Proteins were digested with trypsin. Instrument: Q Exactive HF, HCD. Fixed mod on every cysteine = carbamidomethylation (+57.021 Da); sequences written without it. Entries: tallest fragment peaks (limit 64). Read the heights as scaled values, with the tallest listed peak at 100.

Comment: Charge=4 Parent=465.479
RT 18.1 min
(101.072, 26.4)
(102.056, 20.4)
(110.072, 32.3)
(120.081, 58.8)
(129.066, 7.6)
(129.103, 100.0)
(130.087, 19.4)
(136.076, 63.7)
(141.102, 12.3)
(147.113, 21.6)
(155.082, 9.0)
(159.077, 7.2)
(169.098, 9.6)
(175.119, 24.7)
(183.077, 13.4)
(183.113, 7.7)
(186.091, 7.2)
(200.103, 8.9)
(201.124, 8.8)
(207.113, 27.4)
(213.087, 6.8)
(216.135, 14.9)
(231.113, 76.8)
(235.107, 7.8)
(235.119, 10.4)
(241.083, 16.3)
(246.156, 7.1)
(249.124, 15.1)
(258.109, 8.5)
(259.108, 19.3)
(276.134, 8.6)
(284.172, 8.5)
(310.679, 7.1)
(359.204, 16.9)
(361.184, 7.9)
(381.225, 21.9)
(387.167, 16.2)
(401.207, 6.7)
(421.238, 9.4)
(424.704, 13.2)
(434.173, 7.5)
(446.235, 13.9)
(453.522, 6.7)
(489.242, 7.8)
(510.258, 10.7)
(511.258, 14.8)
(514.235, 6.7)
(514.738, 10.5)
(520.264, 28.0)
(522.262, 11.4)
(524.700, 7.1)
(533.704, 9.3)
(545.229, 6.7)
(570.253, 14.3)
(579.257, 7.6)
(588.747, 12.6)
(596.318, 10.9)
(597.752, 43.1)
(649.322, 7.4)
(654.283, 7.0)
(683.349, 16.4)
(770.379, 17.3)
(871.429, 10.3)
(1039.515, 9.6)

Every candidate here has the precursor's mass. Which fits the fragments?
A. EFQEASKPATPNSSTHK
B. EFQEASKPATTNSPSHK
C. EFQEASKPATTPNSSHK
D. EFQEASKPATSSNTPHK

Answer: D (EFQEASKPATSSNTPHK). The number of matched b and y ions is 6 for A, 6 for B, 6 for C and 9 for D.

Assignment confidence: 0.99
Matched peaks: 101.072 imm. Q, 102.056 a(1), 110.072 imm. H, 120.081 imm. F, 129.103 y(1)-H2O, 130.087 y(1)-NH3, 147.113 y(1), 249.124 a(2), 259.108 b(2)-H2O, 284.172 y(2), 381.225 y(3), 387.167 b(3)-H2O, 511.258 y(10)-H2O++, 520.264 y(10)++, 596.318 y(5), 683.349 y(6), 770.379 y(7), 871.429 y(8), 1039.515 y(10)